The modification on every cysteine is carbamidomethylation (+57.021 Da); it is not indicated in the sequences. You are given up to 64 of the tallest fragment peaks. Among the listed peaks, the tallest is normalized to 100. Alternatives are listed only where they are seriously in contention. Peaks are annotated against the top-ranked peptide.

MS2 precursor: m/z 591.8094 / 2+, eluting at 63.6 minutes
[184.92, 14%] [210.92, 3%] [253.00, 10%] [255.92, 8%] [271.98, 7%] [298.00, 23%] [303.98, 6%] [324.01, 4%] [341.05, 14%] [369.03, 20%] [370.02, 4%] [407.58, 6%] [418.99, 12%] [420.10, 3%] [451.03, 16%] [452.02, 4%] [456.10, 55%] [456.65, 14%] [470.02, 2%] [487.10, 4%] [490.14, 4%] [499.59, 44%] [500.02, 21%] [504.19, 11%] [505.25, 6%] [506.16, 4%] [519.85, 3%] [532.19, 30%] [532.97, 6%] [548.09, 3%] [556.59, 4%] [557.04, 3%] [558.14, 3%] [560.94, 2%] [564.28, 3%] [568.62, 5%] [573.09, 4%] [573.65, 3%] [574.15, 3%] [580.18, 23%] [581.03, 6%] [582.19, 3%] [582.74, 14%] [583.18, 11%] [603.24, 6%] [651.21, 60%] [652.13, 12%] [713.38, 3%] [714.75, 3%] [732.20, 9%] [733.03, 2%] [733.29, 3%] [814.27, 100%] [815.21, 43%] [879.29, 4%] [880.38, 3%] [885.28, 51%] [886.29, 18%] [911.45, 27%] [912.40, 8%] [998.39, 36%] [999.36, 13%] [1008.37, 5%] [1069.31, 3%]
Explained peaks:
y2 +ER 303.98
y3 +F 451.03
y4 +E 580.18
y5 +A 651.21
y6 +Y 814.27
y6 2+ 407.58
y7 +A 885.28
y8 +L 998.39
y8 2+ 499.59
b2 +LA 184.92
b3 +L 298.00
b4 +A 369.03
b5 +Y 532.19
b6 +A 603.24
b7 +E 732.20
b8 +F 879.29
b9 +E 1008.37
a4 341.05
a5 504.19
precursor-H2O 2+ 582.74
b4 iso1 370.02
y3 iso1 452.02
y4 iso1 581.03
y5 iso1 652.13
b7 iso1 733.03
y6 iso1 815.21
b8 iso1 880.38
y7 iso1 886.29
y8 iso1 999.36
Proposed peptides:
1. LALAYAEFER: 0.99
PTMs: none | Precursor error: -3.2 ppm | Bond coverage: 8 of 9 | Precursor neutral mass: 1181.604 Da

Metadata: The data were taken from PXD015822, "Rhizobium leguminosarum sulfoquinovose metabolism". The sample material stems from Rhizobium cf. leguminosarum. Sample conditions: material: whole cell lysate; treatment: sulfoquinovose. Enzyme used for proteolysis: trypsin. Measured on LTQ Orbitrap Elite (CID). Low-resolution MS/MS; allow 0.5 m/z on fragment masses.